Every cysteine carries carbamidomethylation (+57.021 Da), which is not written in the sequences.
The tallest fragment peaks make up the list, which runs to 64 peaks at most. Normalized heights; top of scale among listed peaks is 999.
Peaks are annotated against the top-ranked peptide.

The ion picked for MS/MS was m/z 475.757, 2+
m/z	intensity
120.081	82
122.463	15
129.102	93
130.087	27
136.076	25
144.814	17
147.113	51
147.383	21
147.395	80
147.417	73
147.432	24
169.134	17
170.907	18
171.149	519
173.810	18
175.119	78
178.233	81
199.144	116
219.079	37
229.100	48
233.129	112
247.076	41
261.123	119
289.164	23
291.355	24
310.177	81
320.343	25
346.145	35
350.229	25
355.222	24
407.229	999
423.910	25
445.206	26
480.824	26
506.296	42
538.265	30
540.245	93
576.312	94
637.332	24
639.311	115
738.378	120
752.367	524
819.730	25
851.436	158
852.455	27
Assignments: 147.113 (y_1) | 310.177 (y_2) | 407.229 (y_3) | 506.296 (y_4) | 637.332 (y_5) | 752.367 (y_6) | 851.436 (y_7) | 199.144 (b_2) | 445.206 (b_4) | 129.102 (y_1-H2O) | 130.087 (y_1-NH3) | 171.149 (a_2) | 219.079 (internal DM-CO) | 233.129 (internal PY-CO) | 247.076 (internal DM) | 261.123 (internal PY) | 346.145 (internal VDM) | 136.076 (imm(Y))
Suggested sequence: VVDMVPYK - 99%
Mods: none; Theoretical neutral mass: 949.4943 Da; Explained intensity: 71%; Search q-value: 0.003; Protein match: Protein KIAA0100 (LOC113508804, A0A7E5X3C0); Residues: 668-675; Precursor neutral mass: 949.499 Da

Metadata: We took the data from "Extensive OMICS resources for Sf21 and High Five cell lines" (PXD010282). Species listed for the study: Spodoptera frugiperda and Trichoplusia ni. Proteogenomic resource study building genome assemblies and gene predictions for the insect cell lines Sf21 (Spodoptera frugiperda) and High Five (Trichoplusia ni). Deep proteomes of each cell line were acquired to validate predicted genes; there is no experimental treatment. Recorded for this sample: strain: High Five; material: cells; extract: tryptic peptides, high pH reversed-phase prefractionated; method: MaxQuant Andromeda peak list, HCD FTMS. Cleavage enzyme: trypsin. Note that fragments of known charge are reported as if singly charged.